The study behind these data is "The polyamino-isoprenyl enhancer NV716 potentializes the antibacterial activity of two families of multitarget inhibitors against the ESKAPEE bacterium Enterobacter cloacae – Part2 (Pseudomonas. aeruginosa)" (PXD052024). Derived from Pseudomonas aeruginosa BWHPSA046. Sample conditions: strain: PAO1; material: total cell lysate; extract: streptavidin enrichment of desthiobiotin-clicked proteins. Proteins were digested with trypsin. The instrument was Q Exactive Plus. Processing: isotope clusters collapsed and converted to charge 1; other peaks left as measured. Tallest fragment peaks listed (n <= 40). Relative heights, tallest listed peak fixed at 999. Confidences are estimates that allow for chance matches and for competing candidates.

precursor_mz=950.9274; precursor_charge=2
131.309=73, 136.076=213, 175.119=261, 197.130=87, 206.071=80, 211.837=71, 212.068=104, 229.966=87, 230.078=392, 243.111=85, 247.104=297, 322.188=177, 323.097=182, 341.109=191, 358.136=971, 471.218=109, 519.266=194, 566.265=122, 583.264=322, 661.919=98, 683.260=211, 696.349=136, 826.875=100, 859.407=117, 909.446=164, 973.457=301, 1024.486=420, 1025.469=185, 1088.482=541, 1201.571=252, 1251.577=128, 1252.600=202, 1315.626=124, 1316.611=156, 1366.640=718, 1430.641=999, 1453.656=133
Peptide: DNQIDNLDNYLNM(ox)FR
Probability: 99%
Lower-ranked matches: none in contention
PTMs: oxidation on M13 | Elemental formula: C80H121N23O29S | Calculated mass: 1899.8421 Da | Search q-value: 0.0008 | Order taken from the database: D1-N2, N12-M13
Ions assigned: 175.12 y1; 322.19 y2; 583.26 y4; 696.35 y5; 859.41 y6; 973.46 y7; 1088.48 y8; 1201.57 y9; 1315.63 y10; 1430.64 y11; 230.08 b2; 358.14 b3; 471.22 b4; 519.27 y4-CH4SO; 1024.49 y8-CH4SO; 1366.64 y11-CH4SO; 212.07 b2-H2O; 341.11 b3-NH3; 683.26 b6-NH3; 243.11 int. NQ; 136.08 immonium Y